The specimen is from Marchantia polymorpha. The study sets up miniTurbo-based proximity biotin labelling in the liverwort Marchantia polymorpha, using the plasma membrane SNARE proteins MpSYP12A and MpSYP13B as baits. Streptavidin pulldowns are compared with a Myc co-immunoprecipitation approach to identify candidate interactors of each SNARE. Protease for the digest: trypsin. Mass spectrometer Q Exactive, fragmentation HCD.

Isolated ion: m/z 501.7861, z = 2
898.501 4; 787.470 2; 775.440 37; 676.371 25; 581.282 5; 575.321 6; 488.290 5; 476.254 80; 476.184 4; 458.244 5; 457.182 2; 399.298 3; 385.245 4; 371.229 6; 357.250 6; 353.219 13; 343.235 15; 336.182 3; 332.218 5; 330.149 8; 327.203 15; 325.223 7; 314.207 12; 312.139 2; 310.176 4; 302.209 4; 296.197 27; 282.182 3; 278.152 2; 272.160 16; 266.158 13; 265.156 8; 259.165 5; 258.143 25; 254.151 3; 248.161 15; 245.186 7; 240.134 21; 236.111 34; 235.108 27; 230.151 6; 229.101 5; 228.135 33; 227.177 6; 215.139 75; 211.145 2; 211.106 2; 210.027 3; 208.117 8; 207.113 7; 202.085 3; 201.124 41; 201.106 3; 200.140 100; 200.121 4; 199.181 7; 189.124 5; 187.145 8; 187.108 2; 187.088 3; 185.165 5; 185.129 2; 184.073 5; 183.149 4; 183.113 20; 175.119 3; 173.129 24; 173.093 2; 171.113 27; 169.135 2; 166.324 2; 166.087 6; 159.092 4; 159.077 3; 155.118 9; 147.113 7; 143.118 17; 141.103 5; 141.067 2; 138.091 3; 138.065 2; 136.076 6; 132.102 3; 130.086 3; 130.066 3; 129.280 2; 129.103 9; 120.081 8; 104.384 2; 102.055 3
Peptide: NLVTVPMTK, confident, 99%
Modifications: none; Molecular formula: C44H79N11O13S; Stretches of unproven order: N1-L2, P6-M7
Assignments: a2 at 200.14; y4 at 476.25; y7 at 775.44; b2 at 228.14; int(LVT-H2O) at 296.20; y6 at 676.37; y2 at 248.16; b3 at 327.20; int(LVT) at 314.21; y1-H2O at 129.10; int(PMT) at 330.15; y1 at 147.11; y5 at 575.32; y2-H2O at 230.15; y4-H2O at 458.24; b3-NH3 at 310.18; y1-NH3 at 130.09; b2-NH3 at 211.11; int(PMT-H2O) at 312.14